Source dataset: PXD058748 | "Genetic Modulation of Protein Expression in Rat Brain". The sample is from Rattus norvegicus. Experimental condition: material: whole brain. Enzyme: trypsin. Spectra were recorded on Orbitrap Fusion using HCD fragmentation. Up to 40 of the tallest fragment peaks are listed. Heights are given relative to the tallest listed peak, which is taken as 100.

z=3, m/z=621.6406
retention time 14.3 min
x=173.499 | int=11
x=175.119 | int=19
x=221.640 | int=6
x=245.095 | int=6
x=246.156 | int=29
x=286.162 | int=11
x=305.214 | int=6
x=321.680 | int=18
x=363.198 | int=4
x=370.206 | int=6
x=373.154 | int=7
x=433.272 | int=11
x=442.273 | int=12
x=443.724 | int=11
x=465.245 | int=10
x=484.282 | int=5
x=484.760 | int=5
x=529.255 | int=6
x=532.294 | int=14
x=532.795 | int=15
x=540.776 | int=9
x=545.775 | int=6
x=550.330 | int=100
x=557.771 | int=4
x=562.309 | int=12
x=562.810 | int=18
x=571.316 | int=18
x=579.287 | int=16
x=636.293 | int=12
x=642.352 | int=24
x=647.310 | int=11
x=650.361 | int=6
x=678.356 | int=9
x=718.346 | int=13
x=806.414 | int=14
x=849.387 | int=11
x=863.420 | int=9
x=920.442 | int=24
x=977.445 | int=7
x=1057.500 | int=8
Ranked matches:
1) (tmtpro)-C(cam)NVQHGNLGSETSR	99%
Modifications: a TMTpro tag on the N-terminus and carbamidomethylation on C1; Theoretical neutral mass: 1861.9025 Da; Mass error: -1.4 ppm; Share of listed intensity explained: 27%; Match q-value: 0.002; Species: Rattus norvegicus; Measured neutral mass: 1861.900 Da; Residues the ladder does not order: G9-E11, T12-S13
Assigned peaks: {"y1": 175.119, "y3": 363.198, "y6": 636.293, "y8": 863.420, "y9": 920.442, "y10": 1057.500, "y10^2": 529.255, "b1": 465.245, "b2": 579.287, "b3": 678.356, "b4": 806.414, "b7^2": 557.771, "a3": 650.361, "cleaved tag": 305.214}